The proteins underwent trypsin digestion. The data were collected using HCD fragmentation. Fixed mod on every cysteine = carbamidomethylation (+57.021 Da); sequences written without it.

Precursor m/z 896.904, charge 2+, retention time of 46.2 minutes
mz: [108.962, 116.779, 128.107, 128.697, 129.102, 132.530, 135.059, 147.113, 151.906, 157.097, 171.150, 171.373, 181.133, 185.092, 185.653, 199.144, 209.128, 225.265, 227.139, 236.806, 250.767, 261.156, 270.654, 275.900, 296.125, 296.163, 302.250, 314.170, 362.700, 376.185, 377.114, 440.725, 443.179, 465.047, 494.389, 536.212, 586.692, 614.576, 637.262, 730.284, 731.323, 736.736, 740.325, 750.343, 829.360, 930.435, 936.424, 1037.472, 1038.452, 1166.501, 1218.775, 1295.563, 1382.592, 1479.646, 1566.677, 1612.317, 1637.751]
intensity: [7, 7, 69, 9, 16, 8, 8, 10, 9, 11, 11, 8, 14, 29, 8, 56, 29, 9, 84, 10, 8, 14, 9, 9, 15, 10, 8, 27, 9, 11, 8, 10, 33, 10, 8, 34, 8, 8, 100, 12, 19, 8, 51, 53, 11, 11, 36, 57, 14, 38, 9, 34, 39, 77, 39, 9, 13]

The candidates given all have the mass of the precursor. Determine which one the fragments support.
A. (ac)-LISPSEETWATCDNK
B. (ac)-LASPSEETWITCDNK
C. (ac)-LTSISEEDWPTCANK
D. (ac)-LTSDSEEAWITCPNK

Best fit: B

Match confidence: very high
Fragment assignments:
ion	m/z
y1	147.113
y2	261.156
y3	376.185
y4	536.212
y5	637.262
y6	750.343
y7	936.424
y8	1037.472
y9	1166.501
y10	1295.563
y11	1382.592
y12	1479.646
y12^2	740.325
y13	1566.677
b2	227.139
b3	314.170
y1-H2O	129.102
y12-H2O^2	731.323
b2-H2O	209.128
b3-H2O	296.163
a1	128.107
a2	199.144
int. SP-CO	157.097
int. SP	185.092
int. TCD	377.114
int. PSEE	443.179